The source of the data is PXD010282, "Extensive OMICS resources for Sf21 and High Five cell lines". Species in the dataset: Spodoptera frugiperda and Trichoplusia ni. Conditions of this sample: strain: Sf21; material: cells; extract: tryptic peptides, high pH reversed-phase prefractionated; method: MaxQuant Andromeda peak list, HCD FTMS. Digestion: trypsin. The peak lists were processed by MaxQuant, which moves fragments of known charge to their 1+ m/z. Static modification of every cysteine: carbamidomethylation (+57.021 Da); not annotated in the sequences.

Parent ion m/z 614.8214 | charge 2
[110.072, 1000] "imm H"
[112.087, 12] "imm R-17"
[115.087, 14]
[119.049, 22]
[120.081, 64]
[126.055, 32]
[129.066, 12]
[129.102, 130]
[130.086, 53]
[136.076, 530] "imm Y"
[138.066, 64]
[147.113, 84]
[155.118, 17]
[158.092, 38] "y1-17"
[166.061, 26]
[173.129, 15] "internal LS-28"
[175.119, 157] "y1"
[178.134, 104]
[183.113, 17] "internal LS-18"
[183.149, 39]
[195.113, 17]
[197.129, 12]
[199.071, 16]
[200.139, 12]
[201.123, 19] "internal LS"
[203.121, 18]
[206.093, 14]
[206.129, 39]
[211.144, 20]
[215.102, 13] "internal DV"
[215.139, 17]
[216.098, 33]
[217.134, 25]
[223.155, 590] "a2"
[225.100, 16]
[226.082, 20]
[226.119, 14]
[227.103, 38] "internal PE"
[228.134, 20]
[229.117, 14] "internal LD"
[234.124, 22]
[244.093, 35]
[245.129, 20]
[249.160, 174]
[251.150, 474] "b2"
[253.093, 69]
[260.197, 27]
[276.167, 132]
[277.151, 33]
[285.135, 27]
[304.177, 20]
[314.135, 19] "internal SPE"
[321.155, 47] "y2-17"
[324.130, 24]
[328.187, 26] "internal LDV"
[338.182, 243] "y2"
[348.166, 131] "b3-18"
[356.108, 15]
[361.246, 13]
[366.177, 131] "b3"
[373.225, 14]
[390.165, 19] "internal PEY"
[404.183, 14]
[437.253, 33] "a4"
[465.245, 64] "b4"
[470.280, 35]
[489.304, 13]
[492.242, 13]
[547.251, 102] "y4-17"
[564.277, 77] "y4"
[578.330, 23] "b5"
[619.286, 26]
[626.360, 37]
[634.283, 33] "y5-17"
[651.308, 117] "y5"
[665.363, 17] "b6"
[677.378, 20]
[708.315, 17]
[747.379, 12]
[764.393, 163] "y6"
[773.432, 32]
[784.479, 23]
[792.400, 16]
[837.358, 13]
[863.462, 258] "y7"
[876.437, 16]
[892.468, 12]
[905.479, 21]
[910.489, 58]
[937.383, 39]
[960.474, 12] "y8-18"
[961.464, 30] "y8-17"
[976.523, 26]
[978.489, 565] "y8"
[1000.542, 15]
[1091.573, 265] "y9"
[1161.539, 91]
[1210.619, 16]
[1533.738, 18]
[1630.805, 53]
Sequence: HLDVLSPEYR
Reliability: 99%
PTMs: none | Calculated monoisotopic mass: 1227.6248 Da | Precursor mass error: +2.8 ppm | Bond coverage: 8 of 9